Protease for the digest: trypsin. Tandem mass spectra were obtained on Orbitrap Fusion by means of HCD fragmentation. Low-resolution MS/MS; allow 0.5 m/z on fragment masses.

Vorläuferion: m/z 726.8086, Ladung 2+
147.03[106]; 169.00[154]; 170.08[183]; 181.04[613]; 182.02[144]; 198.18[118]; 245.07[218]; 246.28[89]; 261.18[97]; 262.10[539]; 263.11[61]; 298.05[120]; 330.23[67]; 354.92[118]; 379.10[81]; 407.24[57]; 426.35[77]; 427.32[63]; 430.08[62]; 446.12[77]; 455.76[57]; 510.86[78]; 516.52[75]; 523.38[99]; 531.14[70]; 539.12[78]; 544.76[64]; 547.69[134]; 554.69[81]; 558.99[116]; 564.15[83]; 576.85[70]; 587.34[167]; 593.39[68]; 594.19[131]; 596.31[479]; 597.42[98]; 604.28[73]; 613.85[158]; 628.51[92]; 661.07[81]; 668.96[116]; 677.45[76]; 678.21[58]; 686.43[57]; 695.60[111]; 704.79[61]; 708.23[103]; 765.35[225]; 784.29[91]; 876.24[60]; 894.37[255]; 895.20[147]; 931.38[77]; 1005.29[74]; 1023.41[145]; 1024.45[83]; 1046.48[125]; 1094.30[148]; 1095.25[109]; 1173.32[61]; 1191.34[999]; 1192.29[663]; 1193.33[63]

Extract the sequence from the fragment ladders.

The precursor sits at m/z 726.8086 with charge 2+, so the neutral mass is 1451.603 Da.

In the y series, reading runs from the C-terminus and begins at water plus a proton (19.018):
y1 147.03: +128.01 = K/Q
y2 261.18: +114.15 = N
y4 523.38: +262.20 = possibly D + F, or D + M(+15.99), or M + M, or V + Y (order not shown)
y5 594.19: +70.81 = A
y6 708.23: +114.04 = N
y7 765.35: +57.12 = G
y8 894.37: +129.02 = E
y9 1023.41: +129.04 = E
y10 1094.30: +70.89 = A
y11 1191.34: +97.04 = P
Subtracting the last y ion from MH+: 261.27 = possibly C(+57.02) + T, or F + N, or M(+15.99) + N (order not shown)

From a start of one proton (1.007), the b ions read from the N-terminal end:
b2 262.10: +261.09 = possibly C(+57.02) + T, or F + N, or M(+15.99) + N (order not shown)
b4 430.08: +167.98 = possibly A + P (order not shown)
b5 558.99: +128.91 = E

Reading, N- to C-terminus: <gap 261.09>PAEEGNA<gap 262.20>N(K/Q) (unresolved stretches are given as masses).

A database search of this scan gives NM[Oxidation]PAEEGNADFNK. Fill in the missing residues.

NM[Oxidation] accounts for the 261.09 gap (calc. 261.078).
DF accounts for the 262.20 gap (calc. 262.095).
The peptide's calculated mass is 1451.599 Da.

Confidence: very high
Fragment matches: 147.03 -> y1, 261.18 -> y2, 523.38 -> y4, 594.19 -> y5, 708.23 -> y6, 354.92 -> y6 2+, 765.35 -> y7, 894.37 -> y8, 1023.41 -> y9, 1094.30 -> y10, 547.69 -> y10 2+, 1191.34 -> y11, 596.31 -> y11 2+, 262.10 -> b2, 430.08 -> b4, 558.99 -> b5, 876.24 -> y8-H2O, 1005.29 -> y9-H2O, 1173.32 -> y11-H2O, 587.34 -> y11-H2O 2+, 245.07 -> b2-NH3, 531.14 -> a5, 895.20 -> y8 13C, 1024.45 -> y9 13C, 1095.25 -> y10 13C